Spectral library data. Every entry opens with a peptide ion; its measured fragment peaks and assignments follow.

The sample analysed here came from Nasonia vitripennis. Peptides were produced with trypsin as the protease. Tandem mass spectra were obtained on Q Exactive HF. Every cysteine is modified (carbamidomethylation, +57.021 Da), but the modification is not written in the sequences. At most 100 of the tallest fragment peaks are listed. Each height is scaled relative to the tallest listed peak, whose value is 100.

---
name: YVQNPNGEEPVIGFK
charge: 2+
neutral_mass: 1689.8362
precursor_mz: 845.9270
moz: [120.0809, 129.1022, 130.0865, 136.0757, 147.1126, 175.1189, 181.0605, 182.0924, 197.1022, 197.1282, 198.0869, 204.1331, 212.1022, 215.1128, 216.0969, 225.0984, 226.0818, 228.1342, 233.0920, 235.1439, 240.0967, 243.1086, 250.1180, 258.1077, 263.1386, 278.1136, 294.1808, 311.1327, 315.1308, 342.1774, 351.2022, 365.1924, 370.1725, 373.1832, 391.1971, 398.1677, 460.2166, 464.2865, 477.2419, 488.2125, 505.2393, 510.1824, 527.2071, 569.2202, 585.2941, 593.8077, 603.2653, 610.2792, 633.8046, 650.8209, 660.4066, 666.7882, 667.2959, 681.3165, 682.3107, 695.3250, 697.8300, 705.8519, 723.3337, 732.3462, 751.3157, 752.3625, 761.4405, 771.4447, 780.8549, 781.3677, 789.4529, 819.3743, 823.3825, 828.3877, 836.4082, 836.8699, 837.3983, 867.3826, 868.3716, 918.4996, 919.4775, 938.4081, 939.4245, 957.4774, 975.5120, 990.4757, 1013.4745, 1034.4933, 1036.4679, 1072.5179, 1089.5586, 1128.4972, 1162.5676, 1163.5470, 1168.5792, 1169.5902, 1186.6100, 1199.5216, 1283.6252, 1300.6436, 1411.6909, 1428.6890, 1429.6976, 1538.7333]
rel: [6, 22, 6, 41, 15, 6, 6, 4, 3, 4, 10, 4, 8, 8, 3, 9, 16, 10, 4, 49, 3, 33, 14, 4, 23, 9, 8, 3, 4, 5, 34, 6, 7, 3, 36, 5, 8, 20, 4, 6, 11, 3, 10, 4, 8, 16, 4, 3, 4, 3, 47, 4, 9, 5, 3, 3, 3, 11, 8, 3, 3, 4, 3, 5, 7, 4, 15, 3, 5, 7, 10, 5, 9, 6, 5, 5, 3, 4, 4, 3, 22, 4, 5, 4, 4, 3, 15, 4, 6, 3, 4, 8, 100, 4, 5, 29, 7, 4, 4, 3]
assignment: ["imm F", "y1-H2O", "y1-NH3", "imm Y", "y1", null, null, null, null, "int(PV)", null, null, "int(NP)", "int(QN-CO)", null, null, null, "int(VQ)", null, "a2", null, "int(QN)", null, null, "b2", null, "y2", null, null, "int(VQN)", "y3", null, null, "b3-H2O", "b3", "int(PNGE)", null, "y4", "a4", "b4-NH3", "b4", null, "int(PNGEE)", null, "y11-NH3++", "y11++", null, null, null, null, "y6", null, null, null, null, null, null, "y13-H2O++", null, null, null, null, null, "y7-H2O", null, null, "y7", null, null, null, null, null, null, null, null, "y8", null, null, null, null, "y9", null, null, null, null, null, "y10", "b10", null, null, null, "y11-NH3", "y11", null, "y12-NH3", "y12", "y13-NH3", null, null, null]
Assignment confidence: 0.99

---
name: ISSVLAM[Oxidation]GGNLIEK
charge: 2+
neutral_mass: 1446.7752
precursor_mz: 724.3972
moz: [101.0707, 102.0554, 110.0714, 120.0810, 126.0543, 129.0652, 129.0919, 129.1020, 130.0649, 130.0857, 136.0753, 141.1021, 143.1180, 147.1126, 155.1171, 157.0603, 157.1328, 158.0923, 159.1117, 169.0963, 173.1278, 175.1187, 183.1121, 185.1276, 185.1640, 186.0869, 186.1229, 187.1069, 197.1272, 199.1791, 200.1382, 201.1226, 213.1583, 214.1175, 215.1389, 225.1224, 226.1181, 227.1741, 228.1328, 236.0640, 240.1330, 242.1481, 243.1327, 249.1608, 251.1487, 252.1343, 253.0920, 256.1273, 258.1440, 270.1442, 274.1388, 276.1535, 282.1802, 285.1540, 288.1538, 294.1793, 300.1284, 300.1879, 302.5027, 310.1739, 328.1585, 341.2177, 351.2052, 353.2159, 359.2253, 369.2131, 371.2281, 381.2165, 387.2227, 389.2390, 440.2476, 458.2537, 531.2845, 543.2327, 560.2469, 592.3184, 613.3489, 631.3355, 656.3015, 673.3627, 688.3592, 730.4075, 813.4382, 833.4028, 877.4450, 878.4342, 884.4853, 946.4526, 948.4811, 973.4947, 997.5662, 1037.4913, 1061.5654, 1161.5634, 1225.6912, 1233.6354, 1234.6146, 1247.6671, 1334.6853]
rel: [7, 5, 24, 36, 4, 5, 4, 90, 6, 22, 36, 12, 5, 44, 5, 5, 13, 5, 19, 17, 17, 22, 14, 7, 22, 16, 41, 18, 14, 13, 5, 44, 6, 22, 6, 4, 5, 8, 5, 4, 7, 7, 5, 5, 5, 23, 13, 14, 19, 77, 23, 19, 6, 17, 14, 6, 8, 7, 13, 6, 7, 22, 4, 4, 24, 41, 5, 4, 40, 8, 12, 5, 8, 4, 4, 5, 40, 5, 6, 7, 14, 64, 19, 5, 56, 18, 44, 6, 100, 7, 33, 20, 58, 16, 15, 7, 16, 6, 13]
assignment: [null, "imm E", null, null, null, null, null, "y1-H2O", null, "y1-NH3", null, null, null, "y1", null, null, null, null, null, null, "a2", null, "b2-H2O", null, null, null, null, null, null, null, null, "b2", null, null, null, null, null, null, null, null, null, null, null, null, null, null, null, "int(SSV-H2O)", "y2-H2O", "b3-H2O", "int(SSV)", "y2", null, "int(GNL)", "b3", null, null, null, null, null, null, "int(NLI)", null, null, "a4", "b4-H2O", "y3-H2O", null, "b4", "y3", null, null, "y10++", null, null, null, null, null, null, null, null, "y7", null, null, "y8", null, "y9-CH4SO", "b10", "y9", null, "y10-CH4SO", null, "y10", null, null, null, null, "y12", "y13"]
Assignment confidence: 0.99

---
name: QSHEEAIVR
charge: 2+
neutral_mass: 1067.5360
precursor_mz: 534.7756
moz: [84.0448, 84.0812, 86.0968, 101.0713, 102.0553, 110.0714, 112.0867, 115.0866, 129.0658, 129.1020, 130.0862, 131.0811, 136.0756, 138.0659, 143.0813, 145.0963, 147.1126, 158.0925, 159.0768, 170.0921, 171.0766, 175.1186, 186.0876, 188.1021, 198.0871, 199.0725, 202.0855, 203.1225, 212.1034, 216.0986, 225.0971, 230.1138, 239.1141, 240.1342, 247.1073, 249.1591, 257.1238, 257.1606, 258.1441, 267.1078, 270.1443, 274.1882, 275.2070, 299.1369, 308.1337, 317.1352, 318.1182, 327.1318, 333.2126, 334.2158, 335.1452, 336.1289, 353.1584, 374.2399, 387.2714, 409.2166, 427.2290, 434.7646, 437.1788, 447.1708, 456.2783, 458.3073, 461.7420, 465.1723, 466.7312, 470.3055, 470.7431, 477.2292, 501.7571, 502.2527, 507.7594, 508.2504, 513.3483, 516.7635, 517.2582, 524.7803, 525.2785, 525.7693, 526.2632, 580.2681, 584.3896, 587.3491, 594.2162, 652.3294, 655.4228, 665.2532, 698.3780, 716.3911, 726.4568, 740.4177, 741.3580, 777.3518, 778.3450, 792.3270, 794.3583, 812.3584, 840.4980, 853.4526, 876.4080, 940.4855]
rel: [4, 13, 8, 5, 3, 22, 1, 3, 1, 28, 7, 3, 13, 2, 2, 1, 12, 4, 7, 7, 3, 25, 2, 2, 14, 2, 1, 1, 1, 1, 4, 3, 1, 5, 3, 6, 1, 2, 1, 4, 1, 7, 2, 5, 7, 5, 2, 1, 1, 2, 5, 13, 2, 1, 4, 1, 52, 1, 4, 1, 1, 15, 2, 9, 1, 2, 12, 1, 2, 1, 5, 7, 8, 10, 19, 3, 7, 80, 100, 1, 7, 24, 5, 1, 8, 7, 3, 38, 4, 3, 1, 1, 2, 2, 1, 5, 2, 20, 1, 1]
assignment: ["imm E-H2O", null, "imm L/I", "a1", "imm E", "imm H", "imm R-NH3", null, null, null, null, null, null, null, null, null, null, "y1-NH3", null, null, null, "y1", null, "a2", "b2-H2O", "b2-NH3", null, null, null, "b2", "int(SH)", null, "int(HE-CO)", null, null, null, null, "y2-NH3", null, "int(HE)", null, "y2", null, null, null, null, null, null, null, null, "b3-H2O", "b3-NH3", "b3", null, "y3", null, "y7++", null, null, null, null, "y4", "y8-H2O++", "b4-NH3", null, null, "y8++", null, null, null, null, null, null, null, null, null, null, "precursor-H2O++", "precursor-NH3++", null, null, "y5", "b5-NH3", null, null, "b6-NH3", "y6-H2O", "y6", null, null, null, "b7-H2O", "b7-NH3", null, null, null, null, "y7", "b8-H2O", "y8"]
Assignment confidence: 0.99

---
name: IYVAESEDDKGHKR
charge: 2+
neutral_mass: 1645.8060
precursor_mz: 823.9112
moz: [115.3999, 129.1022, 136.0758, 175.1187, 249.1589, 277.1540, 303.2123, 376.2206, 497.2950, 536.2607, 625.3852, 636.3010, 676.8265, 685.8358, 740.4130, 758.8566, 767.3630, 814.9057, 855.4436, 984.4880, 1071.5140, 1200.5594, 1271.5966, 1370.6672, 1472.7021, 1473.6683]
rel: [4, 5, 21, 40, 59, 100, 8, 30, 17, 9, 48, 41, 8, 64, 31, 5, 27, 25, 21, 8, 61, 39, 64, 46, 9, 6]
assignment: [null, null, "imm Y", "y1", "a2", "b2", "y2", "b3", "y4", "y9++", "y5", "y11++", "y12-H2O++", "y12++", "y6", "y13-NH3++", "y13++", "precursor-H2O++", "y7", "y8", "y9", "y10", "y11", "y12", "b13", null]
Assignment confidence: 0.99